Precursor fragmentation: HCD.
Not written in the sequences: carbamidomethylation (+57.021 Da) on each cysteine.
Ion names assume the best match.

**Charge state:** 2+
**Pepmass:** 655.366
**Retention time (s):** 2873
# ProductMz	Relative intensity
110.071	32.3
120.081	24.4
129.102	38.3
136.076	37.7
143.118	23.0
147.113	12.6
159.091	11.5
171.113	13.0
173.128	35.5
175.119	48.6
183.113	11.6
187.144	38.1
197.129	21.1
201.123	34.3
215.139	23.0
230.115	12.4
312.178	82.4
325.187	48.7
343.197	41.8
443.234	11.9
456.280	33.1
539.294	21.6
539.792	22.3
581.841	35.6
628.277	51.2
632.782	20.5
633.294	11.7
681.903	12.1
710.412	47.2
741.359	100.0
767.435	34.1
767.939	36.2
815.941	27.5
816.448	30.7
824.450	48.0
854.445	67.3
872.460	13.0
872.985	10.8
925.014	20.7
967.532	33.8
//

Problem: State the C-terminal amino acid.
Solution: It is arginine (R).

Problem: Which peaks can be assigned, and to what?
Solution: 110.071 = imm H, 175.119 = y_1, 187.144 = a_2, 197.129 = b_2-H2O, 215.139 = b_2, 230.115 = TQ internal, 312.178 = y_2, 325.187 = b_3-H2O, 343.197 = b_3, 456.280 = b_4, 539.294 = y_9-H2O²⁺, 539.792 = y_9-NH3²⁺, 628.277 = y_5, 741.359 = y_6, 854.445 = y_7, 967.532 = y_8

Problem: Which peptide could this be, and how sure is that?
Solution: LTQLLLNSDHR
Confidence in the match: secure, 99%
Alternatives: none

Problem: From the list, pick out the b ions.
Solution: b2, b3 and b4.